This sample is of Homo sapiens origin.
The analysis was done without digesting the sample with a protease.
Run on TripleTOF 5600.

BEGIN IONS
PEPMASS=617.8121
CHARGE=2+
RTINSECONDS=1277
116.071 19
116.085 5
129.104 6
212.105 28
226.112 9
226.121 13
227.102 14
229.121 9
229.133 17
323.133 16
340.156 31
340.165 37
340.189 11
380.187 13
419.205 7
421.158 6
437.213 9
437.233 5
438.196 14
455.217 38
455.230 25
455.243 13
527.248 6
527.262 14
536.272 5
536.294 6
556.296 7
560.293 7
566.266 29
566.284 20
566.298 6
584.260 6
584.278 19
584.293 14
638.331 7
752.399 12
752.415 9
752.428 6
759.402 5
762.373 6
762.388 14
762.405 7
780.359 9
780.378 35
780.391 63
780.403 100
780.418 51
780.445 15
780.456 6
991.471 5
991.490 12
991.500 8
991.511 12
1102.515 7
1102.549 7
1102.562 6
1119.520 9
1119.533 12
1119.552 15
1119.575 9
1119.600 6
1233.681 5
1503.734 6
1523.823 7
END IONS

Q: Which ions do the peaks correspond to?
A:
116.071 y1
212.105 b3
227.102 y2-NH3
380.187 b5
419.205 b6-H2O
437.213 b6
438.196 y4-NH3
455.230 y4
527.262 internal-PGPAGF
566.266 b7-H2O
584.278 b7
762.388 b9-H2O
780.403 b9
991.500 b11
1102.515 b12-NH3
1119.552 b12

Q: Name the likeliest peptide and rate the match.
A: {"GPGPAGFPVPNQP": "confident, 99%"}

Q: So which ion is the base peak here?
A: The ion observed at m/z 780.403 is b9. It represents the first 9 residues (GPGPAGFPV), charge 1+.